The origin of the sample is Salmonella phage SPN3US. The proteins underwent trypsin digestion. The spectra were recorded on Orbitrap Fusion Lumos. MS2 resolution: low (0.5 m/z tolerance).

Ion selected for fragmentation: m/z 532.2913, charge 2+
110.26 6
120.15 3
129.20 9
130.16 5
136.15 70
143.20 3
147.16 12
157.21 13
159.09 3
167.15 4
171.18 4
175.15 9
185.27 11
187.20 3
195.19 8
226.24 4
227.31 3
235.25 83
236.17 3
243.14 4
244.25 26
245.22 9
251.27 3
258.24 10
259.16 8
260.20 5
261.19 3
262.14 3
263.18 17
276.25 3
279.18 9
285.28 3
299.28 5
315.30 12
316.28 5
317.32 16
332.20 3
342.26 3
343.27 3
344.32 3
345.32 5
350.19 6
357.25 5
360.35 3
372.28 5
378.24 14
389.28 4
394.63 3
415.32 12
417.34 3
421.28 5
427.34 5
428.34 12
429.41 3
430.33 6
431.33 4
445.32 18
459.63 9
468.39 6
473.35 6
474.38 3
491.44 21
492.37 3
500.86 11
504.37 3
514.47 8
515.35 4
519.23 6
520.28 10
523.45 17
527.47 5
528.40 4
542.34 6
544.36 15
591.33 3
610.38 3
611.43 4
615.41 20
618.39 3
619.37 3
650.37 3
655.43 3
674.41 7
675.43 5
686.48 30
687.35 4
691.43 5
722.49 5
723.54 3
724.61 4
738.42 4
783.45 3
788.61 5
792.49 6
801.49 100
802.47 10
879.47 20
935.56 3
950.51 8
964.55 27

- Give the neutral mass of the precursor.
  M = (m/z − 1.00728) × 2 = 1062.568 Da.

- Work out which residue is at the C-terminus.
  It is lysine (K).

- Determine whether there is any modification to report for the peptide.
  None.

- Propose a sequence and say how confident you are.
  {"VYDAAVQGLK": 0.99}

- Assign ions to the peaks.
  - y1-H2O, 129.20
- imm(Y), 136.15
- y1, 147.16
- a2, 235.25
- y2, 260.20
- b2, 263.18
- y3-H2O, 299.28
- y3, 317.32
- a3, 350.19
- b3, 378.24
- a4, 421.28
- y4-H2O, 427.34
- y4-NH3, 428.34
- y4-NH3 isotope, 429.41
- y4, 445.32
- b5, 520.28
- precursor-H2O++, 523.45
- y5, 544.36
- y6, 615.41
- b6, 619.37
- y7, 686.48
- y7 isotope, 687.35
- y8-H2O, 783.45
- y8, 801.49
- y8 isotope, 802.47
- y9, 964.55

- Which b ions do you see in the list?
  b2, b3, b5 and b6.